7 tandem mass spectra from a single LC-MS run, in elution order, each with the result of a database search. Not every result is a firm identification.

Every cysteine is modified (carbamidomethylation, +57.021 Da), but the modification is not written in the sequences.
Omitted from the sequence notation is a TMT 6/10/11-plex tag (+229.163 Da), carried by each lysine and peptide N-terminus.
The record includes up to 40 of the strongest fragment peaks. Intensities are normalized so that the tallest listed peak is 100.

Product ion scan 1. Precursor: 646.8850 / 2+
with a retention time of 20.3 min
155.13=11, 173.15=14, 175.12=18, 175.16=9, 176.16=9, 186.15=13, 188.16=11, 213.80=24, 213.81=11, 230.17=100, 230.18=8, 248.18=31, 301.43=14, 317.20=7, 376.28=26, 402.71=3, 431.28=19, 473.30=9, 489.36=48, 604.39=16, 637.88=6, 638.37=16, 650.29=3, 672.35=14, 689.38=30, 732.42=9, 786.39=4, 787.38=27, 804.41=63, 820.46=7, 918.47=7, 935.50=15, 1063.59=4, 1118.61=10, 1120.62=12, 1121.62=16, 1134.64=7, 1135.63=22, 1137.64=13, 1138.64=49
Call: SRTDDLK - 80%
Measured neutral mass: 1291.755 Da
Fragment assignments: 376.28 is y1 | 489.36 is y2 | 604.39 is y3 | 820.46 is y5 | 317.20 is b1 | 473.30 is b2 | 689.38 is b4 | 804.41 is b5 | 402.71 is b5++ | 672.35 is b4-NH3 | 786.39 is b5-H2O | 787.38 is b5-NH3 | 637.88 is p-H2O++ | 638.37 is p-NH3++ | 230.17 is tag ion

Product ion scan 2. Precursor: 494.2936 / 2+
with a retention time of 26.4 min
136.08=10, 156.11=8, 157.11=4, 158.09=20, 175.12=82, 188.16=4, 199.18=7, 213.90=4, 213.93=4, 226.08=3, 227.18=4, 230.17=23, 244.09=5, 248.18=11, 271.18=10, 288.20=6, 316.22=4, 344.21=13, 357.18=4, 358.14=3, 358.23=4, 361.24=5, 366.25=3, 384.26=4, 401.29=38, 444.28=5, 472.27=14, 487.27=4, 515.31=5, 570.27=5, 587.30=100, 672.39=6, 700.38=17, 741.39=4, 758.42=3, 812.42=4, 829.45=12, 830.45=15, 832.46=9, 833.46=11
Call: QGGDILR - 30%
Measured neutral mass: 986.573 Da
Fragment assignments: 175.12 is y1 | 288.20 is y2 | 401.29 is y3 | 358.23 is b1 | 472.27 is b3 | 587.30 is b4 | 700.38 is b5 | 157.11 is y1-H2O | 158.09 is y1-NH3 | 271.18 is y2-NH3 | 384.26 is y3-NH3 | 570.27 is b4-NH3 | 444.28 is a3 | 672.39 is a5 | 199.18 is internal IL-CO | 227.18 is internal IL | 230.17 is tag ion

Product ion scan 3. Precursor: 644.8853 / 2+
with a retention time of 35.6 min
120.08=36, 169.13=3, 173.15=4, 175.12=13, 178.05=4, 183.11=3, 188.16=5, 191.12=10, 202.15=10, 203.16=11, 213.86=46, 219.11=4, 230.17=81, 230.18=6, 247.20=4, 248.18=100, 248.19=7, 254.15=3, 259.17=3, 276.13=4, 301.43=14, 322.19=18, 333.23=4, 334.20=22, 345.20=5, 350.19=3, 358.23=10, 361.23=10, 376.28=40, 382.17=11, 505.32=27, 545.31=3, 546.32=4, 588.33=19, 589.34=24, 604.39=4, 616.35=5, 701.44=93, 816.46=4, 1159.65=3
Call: SRDPVEK - 85%
Measured neutral mass: 1287.756 Da
Stretches of unproven order: S1-R2
Fragment assignments: 376.28 is y1 | 505.32 is y2 | 604.39 is y3 | 701.44 is y4 | 816.46 is y5 | 588.33 is b3 | 230.17 is tag ion

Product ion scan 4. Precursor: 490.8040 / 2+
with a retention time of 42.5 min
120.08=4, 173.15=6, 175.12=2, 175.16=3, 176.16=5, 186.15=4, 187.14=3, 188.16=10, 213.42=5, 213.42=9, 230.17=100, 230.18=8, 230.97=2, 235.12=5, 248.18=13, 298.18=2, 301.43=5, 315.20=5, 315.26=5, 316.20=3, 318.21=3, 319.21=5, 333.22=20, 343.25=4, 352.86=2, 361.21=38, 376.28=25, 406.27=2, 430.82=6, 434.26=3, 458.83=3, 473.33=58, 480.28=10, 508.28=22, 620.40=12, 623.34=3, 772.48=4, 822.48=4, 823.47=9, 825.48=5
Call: not identified
Measured neutral mass: 979.593 Da

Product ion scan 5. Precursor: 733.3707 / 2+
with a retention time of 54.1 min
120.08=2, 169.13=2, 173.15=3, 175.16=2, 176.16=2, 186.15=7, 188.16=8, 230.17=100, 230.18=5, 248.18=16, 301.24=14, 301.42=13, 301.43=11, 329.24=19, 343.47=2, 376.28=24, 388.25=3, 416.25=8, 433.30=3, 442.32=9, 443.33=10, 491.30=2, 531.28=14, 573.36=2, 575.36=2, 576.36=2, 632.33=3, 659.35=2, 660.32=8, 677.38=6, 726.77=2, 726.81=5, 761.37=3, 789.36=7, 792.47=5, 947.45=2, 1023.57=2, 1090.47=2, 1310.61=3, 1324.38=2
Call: WDEEWDK - 90%
Organism: Mus musculus
Measured neutral mass: 1464.727 Da
Stretches of unproven order: none
Fragment assignments: 376.28 is y1 | 491.30 is y2 | 677.38 is y3 | 416.25 is b1 | 531.28 is b2 | 660.32 is b3 | 789.36 is b4 | 1090.47 is b6 | 388.25 is a1 | 632.33 is a3 | 761.37 is a4 | 230.17 is tag ion

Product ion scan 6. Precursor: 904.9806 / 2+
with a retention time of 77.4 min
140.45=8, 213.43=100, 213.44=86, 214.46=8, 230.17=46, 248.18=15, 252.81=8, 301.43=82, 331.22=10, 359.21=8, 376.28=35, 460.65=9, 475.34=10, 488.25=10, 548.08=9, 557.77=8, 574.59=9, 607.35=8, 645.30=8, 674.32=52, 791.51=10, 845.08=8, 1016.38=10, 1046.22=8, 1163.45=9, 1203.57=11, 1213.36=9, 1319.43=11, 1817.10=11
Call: EEADLEWTMVK - 90%
Organism: Mus musculus
Measured neutral mass: 1807.947 Da
Stretches of unproven order: A3-D4, L5-T8
Fragment assignments: 376.28 is y1 | 475.34 is y2 | 359.21 is b1 | 488.25 is b2 | 674.32 is b4 | 1203.57 is b8 | 331.22 is a1 | 230.17 is tag ion

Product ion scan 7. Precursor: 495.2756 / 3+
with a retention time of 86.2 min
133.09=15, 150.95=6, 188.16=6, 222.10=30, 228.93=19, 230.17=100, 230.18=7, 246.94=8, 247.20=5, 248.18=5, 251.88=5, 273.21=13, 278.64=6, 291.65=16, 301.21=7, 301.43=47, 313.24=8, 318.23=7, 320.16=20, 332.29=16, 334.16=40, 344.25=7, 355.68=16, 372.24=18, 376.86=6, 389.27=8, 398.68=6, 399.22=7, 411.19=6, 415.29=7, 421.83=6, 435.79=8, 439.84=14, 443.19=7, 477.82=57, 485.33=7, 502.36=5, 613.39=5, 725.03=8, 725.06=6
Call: unidentified
Measured neutral mass: 1482.805 Da

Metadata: Organism of origin: Mus musculus. Sample conditions: run type: fraction series; material: hippocampus; time: 12 months of age; extract: RIPA-insoluble fraction (8 M urea, 2% SDS); tmt mix: wild type and N40K transgenic; fraction: 34. The sample was digested using trypsin. The instrument was Q Exactive HF, and the fragmentation method was HCD.